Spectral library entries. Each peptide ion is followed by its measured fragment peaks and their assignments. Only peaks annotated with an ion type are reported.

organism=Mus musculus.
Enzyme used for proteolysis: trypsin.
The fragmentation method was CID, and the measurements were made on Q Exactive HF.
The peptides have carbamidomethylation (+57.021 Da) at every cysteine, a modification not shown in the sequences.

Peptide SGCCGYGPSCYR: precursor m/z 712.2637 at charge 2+
305.090 11 b3
338.179 7 y2
437.124 5 a4
438.143 4 CGYG internal
465.123 3 b4
522.144 10 b5
560.220 8 y9++
631.237 2 y10-H2O++
657.213 17 a6
667.196 10 b6-H2O
682.299 52 y5
685.206 26 b6
722.293 6 y6-NH3
724.219 6 b7-H2O
739.319 100 y6
885.360 3 y7-NH3
902.385 19 y7
959.406 51 y8
1119.439 45 y9
Estimated confidence: firm, 99%